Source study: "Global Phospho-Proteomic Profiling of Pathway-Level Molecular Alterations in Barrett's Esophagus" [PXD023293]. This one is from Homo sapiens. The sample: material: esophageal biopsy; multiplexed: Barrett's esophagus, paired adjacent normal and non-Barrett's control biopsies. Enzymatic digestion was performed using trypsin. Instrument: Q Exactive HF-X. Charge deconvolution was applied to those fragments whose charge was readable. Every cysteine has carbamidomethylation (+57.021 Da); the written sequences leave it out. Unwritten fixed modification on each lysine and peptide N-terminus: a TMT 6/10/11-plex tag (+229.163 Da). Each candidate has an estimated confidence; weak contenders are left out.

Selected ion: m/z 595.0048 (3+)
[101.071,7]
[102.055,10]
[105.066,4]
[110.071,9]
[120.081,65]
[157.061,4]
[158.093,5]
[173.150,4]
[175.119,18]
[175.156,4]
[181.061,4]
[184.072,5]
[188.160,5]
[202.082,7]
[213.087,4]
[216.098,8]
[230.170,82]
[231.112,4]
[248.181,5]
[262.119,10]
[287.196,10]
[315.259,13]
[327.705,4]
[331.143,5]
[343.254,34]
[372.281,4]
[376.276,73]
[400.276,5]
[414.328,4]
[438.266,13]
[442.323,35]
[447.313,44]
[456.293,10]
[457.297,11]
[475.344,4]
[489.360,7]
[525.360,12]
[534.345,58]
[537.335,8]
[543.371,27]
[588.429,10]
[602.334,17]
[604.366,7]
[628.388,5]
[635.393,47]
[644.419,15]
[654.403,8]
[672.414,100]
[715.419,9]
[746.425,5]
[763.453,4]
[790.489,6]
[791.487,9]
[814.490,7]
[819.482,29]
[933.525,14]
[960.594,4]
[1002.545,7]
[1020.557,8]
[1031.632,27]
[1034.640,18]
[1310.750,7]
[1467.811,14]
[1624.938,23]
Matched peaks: y1 +K 376.276, y2 +A 447.313, y3 +S 534.345, y4 +T 635.393, y5 +Q 763.453, b1 +L 343.254, b2 +V 442.323, b3 +T 543.371, b4 +E 672.414, b5 +F 819.482, b6 +N 933.525, b7 +S 1020.557, y5-NH3 746.425, b3-H2O 525.360, b4-H2O 654.403, b7-H2O 1002.545, a1 315.259, a2 414.328, a4 644.419, a5 791.487, internal-NS-H2O 184.072, internal-NS 202.082, internal-SQ 216.098, internal-FN 262.119, Imm-Q 101.071, Imm-E 102.055, Imm-F 120.081, intact tag 230.170
Putative peptide: LVTEFNSQTSAK
Certainty: 0.99
Mods: only the fixed ones; Chemical formula: C73[13C]8H133N17[15N]2O25; Error: -0.2 ppm; Explained intensity: 71%; Cleavages seen: 11 of 11; Source protein: Protein disulfide-isomerase A2 (PDIA2, Q13087); Position in protein: 258-269; Protein's organism: Homo sapiens; Observed mass: 1781.993 Da; Residues whose order the peaks leave open: none